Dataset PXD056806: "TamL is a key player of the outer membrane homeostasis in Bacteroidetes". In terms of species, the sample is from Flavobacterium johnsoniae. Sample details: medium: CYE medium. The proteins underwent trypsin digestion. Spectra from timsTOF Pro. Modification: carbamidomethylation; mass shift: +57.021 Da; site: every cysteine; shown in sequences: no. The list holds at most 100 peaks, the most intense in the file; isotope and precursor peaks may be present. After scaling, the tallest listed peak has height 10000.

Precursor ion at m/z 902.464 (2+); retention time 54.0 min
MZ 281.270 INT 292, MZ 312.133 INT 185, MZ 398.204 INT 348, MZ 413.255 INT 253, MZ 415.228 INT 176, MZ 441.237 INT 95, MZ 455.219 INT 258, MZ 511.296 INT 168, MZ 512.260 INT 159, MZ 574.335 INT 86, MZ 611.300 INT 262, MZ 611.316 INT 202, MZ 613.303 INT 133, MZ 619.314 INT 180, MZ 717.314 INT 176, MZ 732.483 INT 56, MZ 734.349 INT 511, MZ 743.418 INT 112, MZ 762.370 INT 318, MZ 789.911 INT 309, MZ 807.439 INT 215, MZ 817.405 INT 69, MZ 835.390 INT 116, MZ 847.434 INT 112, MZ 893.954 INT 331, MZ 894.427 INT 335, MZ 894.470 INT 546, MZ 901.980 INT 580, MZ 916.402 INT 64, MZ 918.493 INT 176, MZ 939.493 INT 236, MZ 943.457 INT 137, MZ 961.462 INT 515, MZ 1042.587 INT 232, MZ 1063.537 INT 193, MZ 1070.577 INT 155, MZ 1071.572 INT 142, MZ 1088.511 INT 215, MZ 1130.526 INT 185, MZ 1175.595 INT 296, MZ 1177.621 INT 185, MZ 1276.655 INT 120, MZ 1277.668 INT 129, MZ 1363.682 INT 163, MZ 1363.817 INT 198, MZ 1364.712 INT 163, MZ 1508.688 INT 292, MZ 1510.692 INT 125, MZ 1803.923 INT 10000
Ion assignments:
441.24	b5+
611.32	b7-H2O+
619.31	y5+
717.31	y6-NH3+
734.35	y6+
847.43	y7+
893.95	p-NH3++
939.49	b10-H2O+
943.46	y8-H2O+
961.46	y8+
1042.59	a11+
1070.58	b11+
1071.57	b11+ M+1
1175.60	y10+
1276.66	y11+
1277.67	y11+ M+1
1363.68	y12+
1803.92	p+
Call: GGLNVSTLTNIDDNRSK (highly likely, 90%)
Mods: none
Elemental formula: C73H126N24O29
Theoretical neutral mass: 1802.9123 Da
Explained intensity: 67%
Bonds covered: 7 of 16
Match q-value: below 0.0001
Precursor neutral mass: 1802.913 Da
Order not fixed by the main ion series: G1-V5, L8-T9, D13-K17